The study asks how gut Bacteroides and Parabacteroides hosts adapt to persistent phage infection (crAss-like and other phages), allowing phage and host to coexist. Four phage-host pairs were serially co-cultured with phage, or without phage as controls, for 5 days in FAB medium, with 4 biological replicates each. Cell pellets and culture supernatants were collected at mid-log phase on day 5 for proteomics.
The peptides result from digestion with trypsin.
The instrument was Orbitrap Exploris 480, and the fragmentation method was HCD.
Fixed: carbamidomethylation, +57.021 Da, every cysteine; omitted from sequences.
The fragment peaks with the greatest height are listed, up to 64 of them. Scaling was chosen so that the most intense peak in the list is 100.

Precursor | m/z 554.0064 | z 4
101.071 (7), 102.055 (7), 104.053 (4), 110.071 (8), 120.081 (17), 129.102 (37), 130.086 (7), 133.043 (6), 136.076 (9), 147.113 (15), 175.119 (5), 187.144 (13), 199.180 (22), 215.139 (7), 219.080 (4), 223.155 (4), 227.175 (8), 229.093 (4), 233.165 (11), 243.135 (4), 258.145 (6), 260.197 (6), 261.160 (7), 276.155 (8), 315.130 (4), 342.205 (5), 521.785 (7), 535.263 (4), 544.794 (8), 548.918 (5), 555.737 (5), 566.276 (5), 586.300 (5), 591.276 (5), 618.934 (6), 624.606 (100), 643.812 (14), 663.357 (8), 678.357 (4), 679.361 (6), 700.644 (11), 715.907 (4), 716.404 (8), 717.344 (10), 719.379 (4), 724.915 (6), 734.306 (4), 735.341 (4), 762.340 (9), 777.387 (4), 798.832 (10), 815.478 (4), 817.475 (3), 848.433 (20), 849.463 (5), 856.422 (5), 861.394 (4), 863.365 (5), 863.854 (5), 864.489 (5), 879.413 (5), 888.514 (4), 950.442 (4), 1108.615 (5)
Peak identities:
147.113 y1 +K
276.155 y2 +E
591.276 y4 +WE
719.379 y5 +K
879.413 y6 +C
950.442 y7 +A
555.737 y8++ +C
624.606 y14+++
700.644 y16+++ +LD
227.175 b2 +IL
342.205 b3 +D
129.102 y1-H2O
130.086 y1-NH3
258.145 y2-H2O
861.394 y6-H2O
199.180 a2
762.340 PRDTYE internal
102.055 immonium E
133.043 immonium C(cam)
136.076 immonium Y
Putative peptide: ILDPRDTYECACKWEEK - 99%
Modifications: only the fixed ones
Precursor mass error: +1.6 ppm
Share of listed intensity explained: 49%
Bond coverage: 10 of 16
Neutral mass: 2211.996 Da
Order not shown by the fragments: P4-E9, W14-E15